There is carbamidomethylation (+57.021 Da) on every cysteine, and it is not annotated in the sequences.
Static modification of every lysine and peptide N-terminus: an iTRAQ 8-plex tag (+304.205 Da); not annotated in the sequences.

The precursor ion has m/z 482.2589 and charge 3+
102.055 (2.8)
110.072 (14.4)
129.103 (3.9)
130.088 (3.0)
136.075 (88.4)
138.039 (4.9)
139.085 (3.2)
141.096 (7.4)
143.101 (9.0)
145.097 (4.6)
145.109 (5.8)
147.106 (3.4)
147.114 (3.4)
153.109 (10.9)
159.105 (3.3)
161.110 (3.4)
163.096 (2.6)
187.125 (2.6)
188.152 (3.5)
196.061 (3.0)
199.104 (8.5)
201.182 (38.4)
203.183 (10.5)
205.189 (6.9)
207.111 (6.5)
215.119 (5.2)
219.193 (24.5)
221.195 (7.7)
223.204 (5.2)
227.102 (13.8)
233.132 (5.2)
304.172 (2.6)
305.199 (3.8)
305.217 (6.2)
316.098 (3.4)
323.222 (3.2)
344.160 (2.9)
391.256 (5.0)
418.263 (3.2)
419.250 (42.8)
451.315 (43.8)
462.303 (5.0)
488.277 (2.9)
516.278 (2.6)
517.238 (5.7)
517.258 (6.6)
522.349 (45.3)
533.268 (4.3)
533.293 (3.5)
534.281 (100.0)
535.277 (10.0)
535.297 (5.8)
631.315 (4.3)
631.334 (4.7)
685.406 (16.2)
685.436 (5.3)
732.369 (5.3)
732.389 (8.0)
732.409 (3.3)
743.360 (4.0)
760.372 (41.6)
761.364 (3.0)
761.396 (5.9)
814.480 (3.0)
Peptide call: NDPEYAK
Confidence in the match: secure, 99%
Modified residues: only the fixed ones | Elemental formula: C50[13C]14H101N15[15N]2O20 | Theoretical neutral mass: 1443.7819 Da | Explained intensity: 58% | Residues whose order the peaks leave open: none
Peaks accounted for:
y1 +K: 451.315
y2 +A: 522.349
y3 +Y: 685.406
b1 +N: 419.250
b2 +D: 534.281
b3 +P: 631.334
b4 +E: 760.372
b2-H2O: 516.278
b2-NH3: 517.258
b4-NH3: 743.360
a1: 391.256
int PE-CO: 199.104
int PE: 227.102
imm. E: 102.055
imm. Y: 136.075

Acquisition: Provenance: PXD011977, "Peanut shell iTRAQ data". Origin (species): Arachis hypogaea. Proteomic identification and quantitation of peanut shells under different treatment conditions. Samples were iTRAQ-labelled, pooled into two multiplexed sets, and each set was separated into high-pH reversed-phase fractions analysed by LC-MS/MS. Conditions of this sample: run type: fraction series; material: shell; extract: high-pH reversed-phase peptide fraction; itraq channels: mixed treatment conditions. The protease here was trypsin. Spectra were acquired on TripleTOF 5600.